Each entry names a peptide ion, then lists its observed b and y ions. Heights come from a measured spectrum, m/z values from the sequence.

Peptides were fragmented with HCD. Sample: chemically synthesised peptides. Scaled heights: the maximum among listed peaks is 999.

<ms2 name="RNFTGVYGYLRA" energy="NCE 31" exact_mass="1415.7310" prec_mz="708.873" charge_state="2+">
<productMz>271.1513 418.2197 448.2247 519.2674 576.2889 579.3250 664.3489 675.3573 742.3882 838.4206 895.4421 898.4781 999.5258 1058.5054 1146.5942 1171.5895 1260.6372</productMz>
<rel_int>111 55 166 55 111 111 999 389 166 333 721 389 278 721 333 333 611</rel_int>
<annotation>"b2" "b3" "b8(2+)" "b4" "b5" "y5" "b11(2+)" "b6" "y6" "b7" "b8" "y8" "y9" "b9" "y10" "b10" "y11"</annotation>
</ms2>

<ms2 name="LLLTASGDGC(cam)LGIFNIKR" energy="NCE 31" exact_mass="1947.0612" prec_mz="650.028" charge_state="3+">
<productMz>175.1190 227.1754 303.2139 339.2083 340.2595 416.2980 441.3072 512.3442 530.3409 560.8184 589.3292 646.8427 675.3533 677.4093 718.8694 754.3879 790.4934 804.9117 847.5148 861.4538 917.9958 960.5989 1120.6295 1177.6510 1292.6780 1349.6995 1436.7314</productMz>
<rel_int>250 999 140 30 130 60 70 20 170 60 420 230 350 420 829 659 130 879 659 659 70 240 70 140 80 50 80</rel_int>
<annotation>"y1" "b2" "y2" "y5(2+)" "b3" "y3" "b4" "b5" "y4" "y9(2+)" "y10(2+)" "y11(2+)" "y12(2+)" "y5" "y13(2+)" "y14(2+)" "y6" "y15(2+)" "y7" "y16(2+)" "y17(2+)" "y8" "y9" "y10" "y11" "y12" "y13"</annotation>
</ms2>

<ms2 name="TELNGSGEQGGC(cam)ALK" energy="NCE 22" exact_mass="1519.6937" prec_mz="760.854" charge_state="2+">
<productMz>147.1128 231.0975 260.1969 331.2340 344.1816 458.2245 491.2646 515.2460 548.2861 589.2670 602.2780 605.3076 645.8090 659.2995 710.3303 733.3661 788.3421 862.4088 916.4007 919.4302 1006.4622 1063.4836 1177.5266 1190.4742 1261.5114 1290.6107 1374.5955</productMz>
<rel_int>140 440 90 60 230 210 40 50 50 180 80 240 999 20 40 200 80 90 80 410 210 420 390 30 30 130 80</rel_int>
<annotation>"y1" "b2" "y2" "y3" "b3" "b4" "y4" "b5" "y5" "y12(2+)" "b6" "y6" "y13(2+)" "b7" "y14(2+)" "y7" "b8" "y8" "b9" "y9" "y10" "y11" "y12" "b12" "b13" "y13" "b14"</annotation>
</ms2>

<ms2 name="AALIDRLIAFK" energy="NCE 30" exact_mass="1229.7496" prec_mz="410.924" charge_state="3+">
<productMz>143.0815 147.1128 256.1656 294.1812 365.2183 374.2474 431.7609 488.3029 544.8450 580.3635 862.5145 866.5458</productMz>
<rel_int>330 390 60 240 160 110 240 659 999 280 110 130</rel_int>
<annotation>"b2" "y1" "b3" "y2" "y3" "y6(2+)" "y7(2+)" "y8(2+)" "y9(2+)" "y10(2+)" "y7" "b8"</annotation>
</ms2>

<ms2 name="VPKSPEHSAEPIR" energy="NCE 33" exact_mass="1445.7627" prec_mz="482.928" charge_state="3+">
<productMz>175.1190 197.1284 325.2234 385.2558 388.2085 405.2169 431.7245 469.7382 514.2984 518.2645 531.7643 561.7805 580.2908 585.3355 625.8280 638.3508 672.3675 674.3544 809.4265 938.4690 1035.5217 1122.5538</productMz>
<rel_int>169 108 24 373 36 313 24 60 132 493 24 999 24 301 529 24 542 433 120 36 169 96</rel_int>
<annotation>"y1" "b2" "b3" "y3" "b7(2+)" "y7(2+)" "b8(2+)" "y8(2+)" "y4" "y9(2+)" "b10(2+)" "y10(2+)" "b11(2+)" "y5" "y11(2+)" "b6" "y6" "y12(2+)" "y7" "y8" "y9" "y10"</annotation>
</ms2>

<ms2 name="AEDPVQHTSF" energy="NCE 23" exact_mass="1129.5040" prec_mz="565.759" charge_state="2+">
<productMz>166.0863 201.0870 253.1183 316.1139 354.1660 359.6796 408.2060 413.1667 439.7038 465.7194 483.2198 491.2249 512.2351 530.2407 619.2834 640.2937 718.3519 777.3526 815.4046 878.4003 930.4316 965.4323 1059.4741</productMz>
<rel_int>180 709 90 699 20 10 340 40 20 609 240 150 70 90 150 80 70 40 999 90 959 190 10</rel_int>
<annotation>"y1" "b2" "y2" "b3" "y3" "y6(2+)" "y7(2+)" "b4" "b8(2+)" "y8(2+)" "b9(2+)" "y4" "b5" "y9(2+)" "y5" "b6" "y6" "b7" "y7" "b8" "y8" "b9" "y9"</annotation>
</ms2>

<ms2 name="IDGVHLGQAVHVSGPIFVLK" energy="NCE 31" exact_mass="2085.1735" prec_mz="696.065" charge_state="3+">
<productMz>147.1128 229.1183 260.1969 286.1397 359.2653 385.2082 410.7192 446.2378 495.7720 506.3337 522.2671 548.8293 564.3015 598.3635 613.8356 633.8821 635.3511 657.3517 685.8624 692.3726 716.4705 726.4221 734.3888 773.4920 782.9641 790.9308 820.4312 851.4936 860.5240 864.4650 891.4683 913.9992 929.5385 959.5924 970.5413 987.0520 990.5367 1096.6514 1127.5956 1195.7197 1226.6641 1266.7568 1370.7175 1451.8369</productMz>
<rel_int>470 160 509 410 190 50 20 40 20 170 390 380 639 40 210 40 310 120 350 70 90 330 190 210 370 649 130 509 999 490 420 200 100 529 20 70 649 260 60 40 60 30 20 30</rel_int>
<annotation>"y1" "b2" "y2" "b3" "y3" "b4" "b8(2+)" "b9(2+)" "b10(2+)" "y4" "b5" "y10(2+)" "b11(2+)" "y11(2+)" "b12(2+)" "y12(2+)" "b6" "b13(2+)" "b14(2+)" "b7" "y6" "y14(2+)" "b15(2+)" "y7" "y15(2+)" "b16(2+)" "b8" "y16(2+)" "y8" "b17(2+)" "b9" "b18(2+)" "y18(2+)" "y9" "b19(2+)" "y19(2+)" "b10" "y10" "b11" "y11" "b12" "y12" "b14" "y14"</annotation>
</ms2>

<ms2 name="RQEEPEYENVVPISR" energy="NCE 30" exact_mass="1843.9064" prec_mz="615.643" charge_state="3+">
<productMz>175.1190 236.6475 262.1510 286.1818 375.2350 385.1774 414.2096 466.7090 472.2878 531.2303 543.2521 571.3562 588.2518 637.7860 640.3049 670.4246 769.3475 784.4676 913.5101 932.4108 1061.4534 1076.5735 1175.4963 1274.5648 1373.6332</productMz>
<rel_int>30 150 20 120 30 20 30 60 999 110 250 549 80 160 10 120 450 220 70 180 130 20 170 60 20</rel_int>
<annotation>"y1" "y4(2+)" "y2" "y5(2+)" "y3" "b6(2+)" "b3" "b7(2+)" "y4" "b8(2+)" "b4" "y5" "b9(2+)" "b10(2+)" "b5" "y6" "b6" "y7" "y8" "b7" "b8" "y9" "b9" "b10" "b11"</annotation>
</ms2>

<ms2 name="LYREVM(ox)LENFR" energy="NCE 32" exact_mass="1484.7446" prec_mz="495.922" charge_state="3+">
<productMz>175.1190 217.1315 277.1547 281.6528 322.1874 331.1870 339.6821 404.7047 413.1998 433.2558 436.2303 562.2984 565.2729 605.3058 661.3668 678.3569 686.8375 808.4022 825.3923 921.4863 1053.5034</productMz>
<rel_int>231 11 32 53 168 116 11 147 21 74 841 242 936 452 579 999 946 400 105 63 11</rel_int>
<annotation>"y1" "b3(2+)" "b2" "b4(2+)" "y2" "b5(2+)" "y5(2+)" "b6(2+)" "y6(2+)" "b3" "y3" "b4" "y4" "y9(2+)" "b5" "y5" "y10(2+)" "b6" "y6" "b7" "y8"</annotation>
</ms2>